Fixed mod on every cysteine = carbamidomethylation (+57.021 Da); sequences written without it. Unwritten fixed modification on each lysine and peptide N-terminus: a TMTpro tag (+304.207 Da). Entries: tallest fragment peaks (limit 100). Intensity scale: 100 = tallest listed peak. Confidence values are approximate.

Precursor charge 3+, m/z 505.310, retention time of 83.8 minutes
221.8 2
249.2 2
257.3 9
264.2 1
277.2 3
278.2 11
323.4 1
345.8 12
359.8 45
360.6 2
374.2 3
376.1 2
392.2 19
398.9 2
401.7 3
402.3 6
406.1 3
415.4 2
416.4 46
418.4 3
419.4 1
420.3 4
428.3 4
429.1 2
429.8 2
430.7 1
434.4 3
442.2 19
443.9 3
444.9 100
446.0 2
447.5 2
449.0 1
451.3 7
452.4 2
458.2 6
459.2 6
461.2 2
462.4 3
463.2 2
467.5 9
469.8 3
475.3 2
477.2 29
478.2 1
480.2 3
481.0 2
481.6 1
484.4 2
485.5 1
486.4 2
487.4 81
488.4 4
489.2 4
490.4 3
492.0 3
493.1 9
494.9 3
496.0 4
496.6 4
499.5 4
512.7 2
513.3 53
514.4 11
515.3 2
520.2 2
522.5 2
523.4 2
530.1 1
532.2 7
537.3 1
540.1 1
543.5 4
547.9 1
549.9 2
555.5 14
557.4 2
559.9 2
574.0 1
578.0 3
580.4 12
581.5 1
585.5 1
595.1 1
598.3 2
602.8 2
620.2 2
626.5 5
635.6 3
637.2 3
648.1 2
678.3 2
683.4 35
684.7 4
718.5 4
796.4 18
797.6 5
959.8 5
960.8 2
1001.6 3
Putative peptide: HIYLGLPAAVR (near certain, 99%)
Formula: C65[13C]7H117N17[15N]2O16; Calculated monoisotopic mass: 1512.9101 Da; Source protein: Solute carrier organic anion transporter family member 1A1 (Slco1a1, Q9QXZ6)
Labelled peaks: b5++ 444.9, y5 513.3, y4 416.4, b3++ 359.8, y7 683.4, b1 442.2, y8 796.4, b2 555.5, b2++ 278.2, y5 isotope 514.4, y5++ 257.3, y6 626.5, y8 isotope 797.6, b3 718.5, b6 1001.6

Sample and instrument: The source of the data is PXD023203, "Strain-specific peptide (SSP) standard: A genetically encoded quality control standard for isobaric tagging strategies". The sample under study is from Mus musculus. The sample: material: liver; mixed channels: liver from 8 mouse strains (129S1/SvImJ, A/J, C57BL/6J, CAST/EiJ, NOD/ShiLtJ, NZO/HlLtJ, PWK/PhJ, WSB/EiJ). Proteolytic enzyme: trypsin. Instrument = Orbitrap Eclipse; fragmentation = CID. The fragment scans are low resolution (about ±0.5 m/z).